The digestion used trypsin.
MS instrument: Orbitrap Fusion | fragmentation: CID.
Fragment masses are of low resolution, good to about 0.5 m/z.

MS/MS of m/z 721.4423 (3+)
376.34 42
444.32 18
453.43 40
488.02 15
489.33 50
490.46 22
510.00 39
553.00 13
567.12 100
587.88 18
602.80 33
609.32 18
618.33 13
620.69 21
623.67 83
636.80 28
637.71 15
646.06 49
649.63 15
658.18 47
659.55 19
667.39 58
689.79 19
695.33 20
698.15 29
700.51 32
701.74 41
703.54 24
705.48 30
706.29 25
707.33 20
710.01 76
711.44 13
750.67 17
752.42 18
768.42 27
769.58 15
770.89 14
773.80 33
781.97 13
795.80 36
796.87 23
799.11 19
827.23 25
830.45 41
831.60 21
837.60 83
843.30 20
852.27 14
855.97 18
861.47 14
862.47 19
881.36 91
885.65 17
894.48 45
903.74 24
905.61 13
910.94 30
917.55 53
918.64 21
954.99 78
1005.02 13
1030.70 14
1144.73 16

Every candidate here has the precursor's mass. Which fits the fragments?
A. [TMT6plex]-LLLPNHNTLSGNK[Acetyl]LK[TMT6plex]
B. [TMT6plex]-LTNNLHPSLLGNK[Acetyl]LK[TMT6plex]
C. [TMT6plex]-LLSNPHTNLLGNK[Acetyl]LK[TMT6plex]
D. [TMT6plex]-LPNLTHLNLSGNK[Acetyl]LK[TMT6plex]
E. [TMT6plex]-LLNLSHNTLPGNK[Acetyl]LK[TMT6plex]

D
Count the b and y ions that match: 15 for A, 15 for B, 12 for C, 22 for D and 14 for E.

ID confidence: confident
Marked peaks: {"y1": 376.34, "b6²⁺": 453.43, "y2": 489.33, "y2 iso1": 490.46, "b7²⁺": 510.00, "b8²⁺": 567.12, "b9²⁺": 623.67, "y3": 659.55, "b4": 667.39, "b11²⁺": 695.33, "y10²⁺": 698.15, "b12²⁺": 752.42, "b5": 768.42, "b5 iso1": 769.58, "y5": 830.45, "y5 iso1": 831.60, "b13²⁺": 837.60, "y13²⁺": 862.47, "b14²⁺": 894.48, "b6": 905.61, "y14²⁺": 910.94, "y6": 917.55, "y6 iso1": 918.64, "y7": 1030.70, "y8": 1144.73}